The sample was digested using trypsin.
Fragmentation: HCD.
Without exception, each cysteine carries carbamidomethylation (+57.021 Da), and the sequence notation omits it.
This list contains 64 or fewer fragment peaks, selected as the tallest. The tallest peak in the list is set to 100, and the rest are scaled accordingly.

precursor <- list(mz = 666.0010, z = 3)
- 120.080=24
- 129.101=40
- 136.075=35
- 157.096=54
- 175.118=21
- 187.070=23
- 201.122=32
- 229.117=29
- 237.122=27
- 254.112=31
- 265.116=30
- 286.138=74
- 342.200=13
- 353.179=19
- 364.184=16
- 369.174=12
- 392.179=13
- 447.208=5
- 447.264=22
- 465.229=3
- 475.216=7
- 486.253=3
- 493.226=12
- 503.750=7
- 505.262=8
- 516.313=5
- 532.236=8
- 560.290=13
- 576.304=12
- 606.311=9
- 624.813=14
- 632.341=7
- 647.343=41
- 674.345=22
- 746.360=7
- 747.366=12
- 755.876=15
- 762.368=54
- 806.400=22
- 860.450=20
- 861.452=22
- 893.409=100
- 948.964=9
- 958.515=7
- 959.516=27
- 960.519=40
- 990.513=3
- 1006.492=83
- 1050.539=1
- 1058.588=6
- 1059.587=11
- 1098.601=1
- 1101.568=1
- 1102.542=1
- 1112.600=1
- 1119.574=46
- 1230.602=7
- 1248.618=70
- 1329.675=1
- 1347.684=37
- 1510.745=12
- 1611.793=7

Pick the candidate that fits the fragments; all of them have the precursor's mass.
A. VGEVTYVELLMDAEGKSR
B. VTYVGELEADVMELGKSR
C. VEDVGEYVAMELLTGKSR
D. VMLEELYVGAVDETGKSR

Pick A, VGEVTYVELLMDAEGKSR. Number of matched b and y ions: 24 for A, 7 for B, 4 for C and 3 for D.

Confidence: high
What each peak is: {"129.101": "a2", "136.075": "immonium Y", "157.096": "b2", "175.118": "y1", "187.070": "internal-GE", "201.122": "internal-VT", "229.117": "internal-EV", "237.122": "internal-TY-CO", "265.116": "internal-TY", "286.138": "b3", "342.200": "internal-VEL", "364.184": "internal-VTY", "392.179": "internal-YVE", "447.208": "y8²⁺", "447.264": "y4", "486.253": "b5", "493.226": "internal-EVTY", "503.750": "y9²⁺", "505.262": "internal-YVEL", "560.290": "y10²⁺", "576.304": "y5", "624.813": "y11²⁺", "647.343": "y6", "674.345": "y12²⁺", "747.366": "y13-NH3²⁺", "755.876": "y13²⁺", "762.368": "y7", "806.400": "y14²⁺", "893.409": "y8", "948.964": "y17²⁺", "990.513": "b9", "1006.492": "y9", "1101.568": "y10-H2O", "1102.542": "y10-NH3", "1119.574": "y10", "1230.602": "y11-H2O", "1248.618": "y11", "1329.675": "y12-H2O", "1347.684": "y12", "1510.745": "y13", "1611.793": "y14"}